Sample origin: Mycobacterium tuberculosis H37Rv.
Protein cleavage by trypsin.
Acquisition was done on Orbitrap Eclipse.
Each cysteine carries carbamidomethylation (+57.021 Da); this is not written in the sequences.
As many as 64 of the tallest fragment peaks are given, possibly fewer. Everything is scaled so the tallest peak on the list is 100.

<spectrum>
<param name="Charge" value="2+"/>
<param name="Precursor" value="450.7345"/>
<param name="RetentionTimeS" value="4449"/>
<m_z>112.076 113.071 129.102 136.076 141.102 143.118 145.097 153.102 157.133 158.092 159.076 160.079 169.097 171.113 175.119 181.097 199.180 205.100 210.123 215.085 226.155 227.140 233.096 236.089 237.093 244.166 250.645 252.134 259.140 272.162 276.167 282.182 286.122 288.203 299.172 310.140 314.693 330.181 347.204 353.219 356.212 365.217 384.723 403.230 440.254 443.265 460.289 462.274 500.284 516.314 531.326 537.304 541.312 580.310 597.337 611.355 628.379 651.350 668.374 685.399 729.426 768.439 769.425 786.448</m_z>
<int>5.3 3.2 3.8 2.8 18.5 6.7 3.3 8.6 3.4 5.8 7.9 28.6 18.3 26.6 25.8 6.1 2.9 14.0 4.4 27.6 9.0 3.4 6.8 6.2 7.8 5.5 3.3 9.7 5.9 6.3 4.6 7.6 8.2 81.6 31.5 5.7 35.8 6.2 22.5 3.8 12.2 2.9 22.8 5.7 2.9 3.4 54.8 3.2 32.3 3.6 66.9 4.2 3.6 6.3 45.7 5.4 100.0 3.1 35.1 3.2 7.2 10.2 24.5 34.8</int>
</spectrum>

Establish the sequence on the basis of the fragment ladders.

The precursor appears at m/z 450.7345 with charge 2+; its neutral mass is 899.454 Da.

y ladder (C-terminus first), start = water + proton (19.018):
y1 175.119: +156.101 = R
y2 288.203: +113.084 = L/I
y3 403.230: +115.027 = D
y4 500.284: +97.054 = P
y5 597.337: +97.053 = P
y6 668.374: +71.037 = A
y7 769.425: +101.051 = T
Step from the last y ion to MH+: 131.04 = M

Spectrum assigned to MTAPPDLR (calc. 899.453 Da). The ladders do not distinguish L from I.

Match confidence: very high, 99%
Assigned peaks: 158.092 -> y1-NH3+; 175.119 -> y1+; 205.100 -> a2+; 215.085 -> b2-H2O+; 233.096 -> b2+; 250.645 -> y4++; 286.122 -> b3-H2O+; 288.203 -> y2+; 299.172 -> y5++; 310.140 -> PPD internal; 403.230 -> y3+; 500.284 -> y4+; 580.310 -> y5-NH3+; 597.337 -> y5+; 651.350 -> y6-NH3+; 668.374 -> y6+; 769.425 -> y7+
Apparently also in the isolation window: IGTPALATR, charge 2, m/z 450.27; its peaks: 171.113 -> b2+; 272.162 -> b3+; 276.167 -> y2+; 347.204 -> y3+; 440.254 -> b5+; 460.289 -> y4+; 531.326 -> y5+; 628.379 -> y6+; 729.426 -> y7+; 786.448 -> y8+